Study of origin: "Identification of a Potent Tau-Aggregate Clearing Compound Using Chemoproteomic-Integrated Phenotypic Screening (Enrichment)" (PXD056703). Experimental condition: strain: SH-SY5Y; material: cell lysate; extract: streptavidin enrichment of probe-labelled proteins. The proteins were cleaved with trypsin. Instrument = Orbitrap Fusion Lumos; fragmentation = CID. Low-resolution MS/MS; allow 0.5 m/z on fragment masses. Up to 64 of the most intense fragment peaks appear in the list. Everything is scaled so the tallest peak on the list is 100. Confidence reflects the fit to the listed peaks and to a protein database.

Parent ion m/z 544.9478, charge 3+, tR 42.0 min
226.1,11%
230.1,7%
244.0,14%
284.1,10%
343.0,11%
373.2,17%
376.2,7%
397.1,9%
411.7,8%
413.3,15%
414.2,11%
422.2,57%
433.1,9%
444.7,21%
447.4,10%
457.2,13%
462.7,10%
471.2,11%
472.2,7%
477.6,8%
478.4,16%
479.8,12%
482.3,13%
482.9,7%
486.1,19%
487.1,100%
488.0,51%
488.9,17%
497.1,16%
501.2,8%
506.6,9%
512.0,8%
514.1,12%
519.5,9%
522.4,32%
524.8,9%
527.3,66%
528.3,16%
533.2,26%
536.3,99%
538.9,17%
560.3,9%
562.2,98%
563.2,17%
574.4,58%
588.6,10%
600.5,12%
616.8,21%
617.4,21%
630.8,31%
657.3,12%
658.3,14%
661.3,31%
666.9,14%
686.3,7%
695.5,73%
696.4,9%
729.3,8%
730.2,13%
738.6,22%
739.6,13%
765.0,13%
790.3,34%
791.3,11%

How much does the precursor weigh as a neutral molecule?
1631.822 Da, which is the difference m/z − 1.00728 multiplied by 3.

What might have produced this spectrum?
NEELK[+229.1629]EVEEER
Reliability: 99%

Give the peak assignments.
b2-H2O at 226.1, b2 at 244.0, b3 at 373.2, b5²⁺ at 422.2, y3 at 433.1, b6²⁺ at 487.1, b7-H2O²⁺ at 527.3, b7²⁺ at 536.3, precursor-H2O³⁺ at 538.9, y4 at 562.2, y4 M+1 at 563.2, y7²⁺ at 574.4, y8²⁺ at 630.8, y5 at 661.3, y9-H2O²⁺ at 686.3, y9²⁺ at 695.5, y6 at 790.3, y6 M+1 at 791.3

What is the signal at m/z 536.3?
m/z 536.3 is identified as b7²⁺, representing the first 7 residues (NEELKEV), charge 2+.

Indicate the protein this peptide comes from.
DNA repair protein RAD50 (RAD50, Q92878), residues 1028 to 1038.

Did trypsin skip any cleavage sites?
The number of missed sites is 1: after K5.